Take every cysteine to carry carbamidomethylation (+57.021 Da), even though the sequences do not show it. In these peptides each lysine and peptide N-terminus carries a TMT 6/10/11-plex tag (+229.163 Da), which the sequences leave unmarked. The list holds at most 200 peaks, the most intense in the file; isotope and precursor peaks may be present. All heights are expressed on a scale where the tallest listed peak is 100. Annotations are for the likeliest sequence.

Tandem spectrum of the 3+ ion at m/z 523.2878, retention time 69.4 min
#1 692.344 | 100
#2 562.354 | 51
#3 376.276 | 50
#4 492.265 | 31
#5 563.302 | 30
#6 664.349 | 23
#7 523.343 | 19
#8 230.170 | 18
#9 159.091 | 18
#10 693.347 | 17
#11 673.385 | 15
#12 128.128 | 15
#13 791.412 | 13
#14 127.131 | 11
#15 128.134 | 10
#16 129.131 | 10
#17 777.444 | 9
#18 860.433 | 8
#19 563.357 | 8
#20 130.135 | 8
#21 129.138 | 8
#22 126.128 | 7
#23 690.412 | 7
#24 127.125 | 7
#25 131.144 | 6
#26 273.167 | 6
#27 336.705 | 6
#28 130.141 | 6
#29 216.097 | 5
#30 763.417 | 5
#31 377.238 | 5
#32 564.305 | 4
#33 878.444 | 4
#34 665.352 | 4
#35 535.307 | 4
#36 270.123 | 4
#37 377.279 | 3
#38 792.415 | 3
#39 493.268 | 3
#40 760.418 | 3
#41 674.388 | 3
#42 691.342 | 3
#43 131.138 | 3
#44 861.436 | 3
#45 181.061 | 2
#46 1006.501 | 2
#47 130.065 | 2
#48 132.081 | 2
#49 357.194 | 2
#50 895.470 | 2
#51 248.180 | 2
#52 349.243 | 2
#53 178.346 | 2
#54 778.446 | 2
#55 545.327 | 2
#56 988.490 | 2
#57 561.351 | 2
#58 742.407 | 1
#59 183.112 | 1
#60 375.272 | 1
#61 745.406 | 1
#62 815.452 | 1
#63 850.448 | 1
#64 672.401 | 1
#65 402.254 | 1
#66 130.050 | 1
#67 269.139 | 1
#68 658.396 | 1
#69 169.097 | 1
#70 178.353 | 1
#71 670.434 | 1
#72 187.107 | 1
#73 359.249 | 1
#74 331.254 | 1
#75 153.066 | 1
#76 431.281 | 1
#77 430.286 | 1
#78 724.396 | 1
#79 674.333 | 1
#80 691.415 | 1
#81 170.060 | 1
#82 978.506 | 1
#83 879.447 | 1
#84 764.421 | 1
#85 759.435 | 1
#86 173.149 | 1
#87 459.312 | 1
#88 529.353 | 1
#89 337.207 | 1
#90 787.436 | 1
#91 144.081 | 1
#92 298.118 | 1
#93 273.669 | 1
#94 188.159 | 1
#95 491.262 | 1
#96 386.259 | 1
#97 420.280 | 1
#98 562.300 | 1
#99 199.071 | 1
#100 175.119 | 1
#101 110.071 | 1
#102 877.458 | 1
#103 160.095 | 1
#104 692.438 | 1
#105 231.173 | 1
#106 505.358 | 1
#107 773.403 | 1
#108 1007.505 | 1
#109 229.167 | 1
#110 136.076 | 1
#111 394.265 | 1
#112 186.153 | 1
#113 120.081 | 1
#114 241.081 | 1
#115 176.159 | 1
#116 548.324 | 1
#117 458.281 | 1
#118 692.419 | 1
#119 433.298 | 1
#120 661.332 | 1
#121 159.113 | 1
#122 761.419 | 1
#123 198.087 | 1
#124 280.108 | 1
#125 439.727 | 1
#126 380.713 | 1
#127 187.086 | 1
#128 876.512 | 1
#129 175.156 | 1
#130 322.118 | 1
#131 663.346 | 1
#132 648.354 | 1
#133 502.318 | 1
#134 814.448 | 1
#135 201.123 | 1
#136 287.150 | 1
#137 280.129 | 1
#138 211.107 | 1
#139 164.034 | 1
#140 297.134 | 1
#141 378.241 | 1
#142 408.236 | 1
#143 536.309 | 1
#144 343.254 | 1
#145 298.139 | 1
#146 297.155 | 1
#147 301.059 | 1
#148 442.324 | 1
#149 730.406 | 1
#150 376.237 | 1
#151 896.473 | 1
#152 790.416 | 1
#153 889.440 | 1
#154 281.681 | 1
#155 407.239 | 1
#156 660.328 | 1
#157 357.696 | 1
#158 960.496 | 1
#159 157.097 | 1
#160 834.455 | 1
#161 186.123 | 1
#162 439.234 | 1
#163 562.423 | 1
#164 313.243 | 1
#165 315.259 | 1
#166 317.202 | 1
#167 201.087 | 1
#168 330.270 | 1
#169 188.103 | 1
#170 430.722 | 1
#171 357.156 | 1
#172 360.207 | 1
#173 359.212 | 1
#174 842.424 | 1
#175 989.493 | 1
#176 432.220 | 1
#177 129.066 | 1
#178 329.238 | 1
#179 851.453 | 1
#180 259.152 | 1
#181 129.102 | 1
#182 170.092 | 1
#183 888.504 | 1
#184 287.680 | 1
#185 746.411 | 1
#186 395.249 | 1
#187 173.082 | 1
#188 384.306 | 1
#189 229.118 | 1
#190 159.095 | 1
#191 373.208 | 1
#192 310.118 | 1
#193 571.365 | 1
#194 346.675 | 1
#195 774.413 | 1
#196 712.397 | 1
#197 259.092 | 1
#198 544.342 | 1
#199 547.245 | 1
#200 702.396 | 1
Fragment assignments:
- 376.276: y1 +K
- 562.354: y2 +W
- 281.681: y2++
- 690.412: y3 +Q
- 777.444: y4 +S
- 876.512: y5 +V
- 377.238: b1 +F
- 492.265: b2 +D
- 563.302: b3 +A
- 692.344: b4 +E
- 791.412: b5 +V
- 878.444: b6 +S
- 1006.501: b7 +Q
- 359.249: y1-NH3
- 544.342: y2-H2O
- 545.327: y2-NH3
- 273.167: y2-NH3++
- 672.401: y3-H2O
- 673.385: y3-NH3
- 759.435: y4-H2O
- 760.418: y4-NH3
- 380.713: y4-NH3++
- 674.333: b4-H2O
- 773.403: b5-H2O
- 860.433: b6-H2O
- 988.490: b7-H2O
- 349.243: a1
- 535.307: a3
- 664.349: a4
- 763.417: a5
- 850.448: a6
- 978.506: a7
- 159.113: internal VS-CO
- 169.097: internal VS-H2O
- 187.107: internal VS
- 188.103: internal SQ-CO
- 198.087: internal SQ-H2O
- 201.087: internal AE
- 201.123: internal EV-CO
- 211.107: internal EV-H2O
- 216.097: internal SQ
- 229.118: internal EV
- 120.081: immonium F
- 159.091: immonium W
- 230.170: intact tag
- 126.128: reporter
- 127.125: reporter
- 127.131: reporter
- 128.128: reporter
- 128.134: reporter
- 129.131: reporter
- 129.138: reporter
- 130.135: reporter
- 130.141: reporter
- 131.138: reporter
- 131.144: reporter
- 160.095: immonium W 13C
- 231.173: intact tag 13C
- 273.669: y2-NH3++ 13C
- 377.279: y1 13C
- 378.241: b1 13C
- 493.268: b2 13C
- 536.309: a3 13C
- 563.357: y2 13C
- 564.305: b3 13C
- 665.352: a4 13C
- 674.388: y3-NH3 13C
- 691.415: y3 13C
- 692.419: y3 13C2
- 693.347: b4 13C
- 761.419: y4-NH3 13C
- 764.421: a5 13C
- 778.446: y4 13C
- 792.415: b5 13C
- 851.453: a6 13C
- 861.436: b6-H2O 13C
- 879.447: b6 13C
- 989.493: b7-H2O 13C
- 1007.505: b7 13C
Peptide: FDAEVSQWK
Conf.: high
Lower-ranked matches: nothing close
Molecular formula: C67[13C]8H112N14[15N]2O20; Monoisotopic mass: 1566.8448 Da; Precursor error: -2.0 ppm; Matched intensity: 83%; Order taken from the database: none

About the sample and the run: The study's record names Homo sapiens and Mus musculus. The sample: material: patient-derived xenograft tumor; clinical group: ER-positive breast cancer; fraction: 04. Protease used: trypsin. Measured on LTQ Orbitrap (HCD).